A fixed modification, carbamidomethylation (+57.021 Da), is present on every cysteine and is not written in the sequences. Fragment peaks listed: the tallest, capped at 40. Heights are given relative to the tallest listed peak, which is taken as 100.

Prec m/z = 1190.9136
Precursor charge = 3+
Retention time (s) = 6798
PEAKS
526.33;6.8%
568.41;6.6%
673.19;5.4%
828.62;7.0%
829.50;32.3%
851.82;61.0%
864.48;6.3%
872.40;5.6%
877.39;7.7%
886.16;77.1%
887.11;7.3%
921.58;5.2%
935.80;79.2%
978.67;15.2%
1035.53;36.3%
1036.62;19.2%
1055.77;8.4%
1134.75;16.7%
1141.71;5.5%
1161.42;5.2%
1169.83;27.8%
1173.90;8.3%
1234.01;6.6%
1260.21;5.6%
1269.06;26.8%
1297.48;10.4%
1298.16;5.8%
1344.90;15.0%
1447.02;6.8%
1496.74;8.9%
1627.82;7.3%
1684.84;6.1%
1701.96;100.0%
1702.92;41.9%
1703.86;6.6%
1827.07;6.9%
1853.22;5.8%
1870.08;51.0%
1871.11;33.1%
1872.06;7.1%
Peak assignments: y9 978.67; y10 +G 1035.53; y11 +V 1134.75; y16 1701.96; y16 2+ 851.82; b7 828.62; b10 +GGI 1055.77; b12 +EC 1344.90; b12 2+ 673.19; b15 2+ +PSE 829.50; b16 2+ +L 886.16; b17 +V 1870.08; b17 2+ 935.80; b21 2+ 1169.83; b23 2+ +VV 1269.06; b24 2+ +G 1297.48; b27 2+ +PSD 1447.02; y8-NH3 864.48; y10 M+1 1036.62; y16 M+1 1702.92; b17 M+1 1871.11
Proposed peptides:
1) [+43.0058]-AVVQIHHGGIECPSELVPQQDVVGPSDVFDNGK: very weak

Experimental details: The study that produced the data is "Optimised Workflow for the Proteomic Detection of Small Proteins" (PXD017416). The sample derives from Bacillus subtilis subsp. subtilis str. 168. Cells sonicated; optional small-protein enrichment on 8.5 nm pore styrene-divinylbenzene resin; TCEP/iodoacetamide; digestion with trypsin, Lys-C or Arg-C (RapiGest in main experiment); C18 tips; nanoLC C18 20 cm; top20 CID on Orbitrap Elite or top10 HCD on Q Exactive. Sample conditions: strain: 168 trp+; material: cells; extract: Lys-C digest; method: LTQ Orbitrap Elite, CID. Proteins were subjected to digestion with trypsin. MS/MS fragmentation: CID. The fragment scans are low resolution (about ±0.5 m/z).